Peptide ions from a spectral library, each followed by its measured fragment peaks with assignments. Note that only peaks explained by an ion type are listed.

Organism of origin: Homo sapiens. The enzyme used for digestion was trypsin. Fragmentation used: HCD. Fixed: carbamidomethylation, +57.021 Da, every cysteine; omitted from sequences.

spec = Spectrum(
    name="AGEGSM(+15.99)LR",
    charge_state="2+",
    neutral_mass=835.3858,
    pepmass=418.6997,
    masses=[579.292, 515.294, 129.066, 102.055, 187.071, 175.119, 765.356, 644.339, 708.337, 701.356, 101.071, 159.076, 288.203, 522.271, 345.664, 458.273, 258.109, 374.177, 435.238, 409.696, 690.324, 158.092, 747.342, 561.281, 261.640, 112.087, 230.114, 169.061, 371.240, 290.151, 244.092],
    heights=[100.00, 49.71, 47.29, 42.60, 31.80, 30.85, 29.03, 23.22, 22.19, 21.15, 20.69, 19.88, 15.58, 14.16, 12.27, 10.72, 8.94, 8.56, 7.97, 7.72, 7.12, 6.84, 6.44, 5.43, 5.41, 4.88, 3.23, 2.59, 2.58, 2.28, 1.86],
    assignment=["y5+", "y5-CH4SO+", "b2+", "imm E", "internal GE", "y1+", "y7+", "y6-CH4SO+", "y6+", "y7-CH4SO+", "a2+", "internal GE-CO", "y2+", "y4+", "y6-H2O++", "y4-CH4SO+", "b3+", "y7-H2O++", "y3+", "p-H2O++", "y6-H2O+", "y1-NH3+", "y7-H2O+", "y5-H2O+", "y4++", "imm R-NH3", "a3+", "internal GE-H2O", "y3-CH4SO+", "y5++", "internal GEG"]
)
Conf.: near certain, 99%

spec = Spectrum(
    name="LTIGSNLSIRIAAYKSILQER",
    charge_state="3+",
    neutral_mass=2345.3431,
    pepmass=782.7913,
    masses=[1010.077, 1066.614, 711.414, 745.425, 187.145, 215.140, 981.550, 1117.144, 201.123, 136.076, 824.482, 175.119, 938.051, 1001.571, 745.096, 310.212, 768.434, 776.787, 197.129, 658.387, 881.027],
    heights=[100.00, 77.34, 42.75, 41.02, 33.33, 29.86, 23.82, 19.09, 16.63, 16.37, 14.87, 14.70, 13.18, 12.37, 11.38, 11.02, 10.94, 10.35, 9.67, 9.61, 5.48],
    assignment=["y18++", "y19++", "y19+++", "y6+", "a2+", "b2+", "y17++", "y20++", "internal LS", "imm Y", "y14++", "y1+", "y16++", "y18-NH3++", "y20+++", "b3-H2O+", "b8-H2O+", "p-H2O+++", "b2-H2O+", "y5+", "y15++"]
)
Conf.: near certain, 99%

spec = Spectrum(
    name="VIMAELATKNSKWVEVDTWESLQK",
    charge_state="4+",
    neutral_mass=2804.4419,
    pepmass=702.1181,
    masses=[185.165, 159.092, 213.160, 604.330, 332.127, 475.288, 1006.482, 891.454, 129.102, 790.410, 203.085, 1234.598, 258.141, 175.090, 314.170, 1105.539, 586.322, 1333.669, 201.123, 388.256, 201.087, 988.479, 147.113, 275.171, 445.211, 257.160, 387.198, 130.087, 229.118, 288.134, 260.139, 1075.055, 1519.743, 403.161, 1216.597, 344.200],
    heights=[100.00, 36.52, 31.52, 29.98, 29.79, 27.39, 18.82, 17.82, 16.10, 14.58, 13.93, 13.62, 13.18, 12.60, 9.56, 9.19, 9.14, 7.76, 7.73, 7.38, 6.73, 6.52, 6.38, 6.26, 6.22, 5.86, 5.71, 5.71, 4.72, 4.69, 4.43, 2.68, 2.66, 2.65, 2.54, 2.42],
    assignment=["a2+", "imm W", "b2+", "y5+", "internal MAE", "y4+", "y8+", "y7+", "y1-H2O+", "y6+", "internal MA", "y10+", "y2-NH3+", "internal MA-CO", "internal AEL", "y9+", "y5-H2O+", "y11+", "internal SL", "y3+", "internal AE", "y8-H2O+", "y1+", "y2+", "internal IMAE", "y2-H2O+", "y6-NH3++", "y1-NH3+", "internal VE", "internal TW", "internal TW-CO", "y18++", "y12+", "internal DTW", "y10-H2O+", "b3+"]
)
Conf.: near certain, 99%